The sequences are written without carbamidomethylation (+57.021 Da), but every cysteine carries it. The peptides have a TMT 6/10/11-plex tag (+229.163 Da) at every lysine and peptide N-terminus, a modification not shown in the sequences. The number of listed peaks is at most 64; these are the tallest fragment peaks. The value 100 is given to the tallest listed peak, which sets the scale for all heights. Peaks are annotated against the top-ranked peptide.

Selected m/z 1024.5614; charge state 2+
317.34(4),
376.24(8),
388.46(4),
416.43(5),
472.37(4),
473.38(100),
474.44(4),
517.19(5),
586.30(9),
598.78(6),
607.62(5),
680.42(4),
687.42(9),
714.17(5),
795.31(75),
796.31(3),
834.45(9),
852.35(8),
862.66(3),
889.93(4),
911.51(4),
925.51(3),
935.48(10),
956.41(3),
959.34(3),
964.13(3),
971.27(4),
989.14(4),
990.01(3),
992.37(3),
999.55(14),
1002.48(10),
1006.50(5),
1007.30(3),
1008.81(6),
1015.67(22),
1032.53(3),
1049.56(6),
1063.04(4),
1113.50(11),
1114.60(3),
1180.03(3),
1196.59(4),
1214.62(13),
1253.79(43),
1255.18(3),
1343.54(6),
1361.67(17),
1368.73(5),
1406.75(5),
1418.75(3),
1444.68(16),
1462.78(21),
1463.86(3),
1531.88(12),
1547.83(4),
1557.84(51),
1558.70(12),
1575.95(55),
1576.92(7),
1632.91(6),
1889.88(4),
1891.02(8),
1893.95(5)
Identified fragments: y1 = 376.24, y2 = 473.38, y3 = 586.30, y4 = 687.42, y6 = 935.48, y7 = 1049.56, y8^2+ = 598.78, y9 = 1253.79, y10 = 1368.73, y11 = 1531.88, y12 = 1632.91, b1 = 317.34, b2 = 416.43, b3 = 517.19, b4 = 680.42, b5 = 795.31, b6 = 852.35, b7 = 999.55, b8 = 1113.50, b9 = 1214.62, b10 = 1361.67, b11 = 1462.78, b12 = 1575.95, y7-NH3 = 1032.53, b10-H2O = 1343.54, b11-H2O = 1444.68, b12-H2O = 1557.84, a2 = 388.46, a12 = 1547.83, y5 or b6-H2O = 834.45, p-H2O^2+ = 1015.67, y2 M+1 = 474.44, b5 M+1 = 796.31, b8 M+1 = 1114.60, b11 M+1 = 1463.86, b12-H2O M+1 = 1558.70, b12 M+1 = 1576.92
Interpretation: SVTYDGFNTFTIPK, firm, 99%
Molecular formula: C90[13C]8H148N18[15N]2O27 | Error: +2.5 ppm | Matched intensity: 84% | Precursor neutral mass: 2047.108 Da | Specificity: one end was not made by the enzyme | Order not fixed by the main ion series: none

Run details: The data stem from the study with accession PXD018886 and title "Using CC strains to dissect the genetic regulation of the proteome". The sample was prepared from Mus musculus. Liver proteomes from male and female mice of 58 Collaborative Cross inbred strains were profiled to study genetic and sex regulation of protein abundance and map protein QTLs. Samples were multiplexed in twelve TMT11plex sets with a pooled reference channel, each fractionated before LC-MS/MS. Conditions of this sample: material: liver; strain: Collaborative Cross inbred strains (mixed); mixed: 10 Collaborative Cross mice of both sexes plus pooled reference channel. Proteolysis was carried out with trypsin. Fragmentation was carried out by CID, with Orbitrap Fusion Lumos as the instrument. MS2 resolution: low (0.5 m/z tolerance).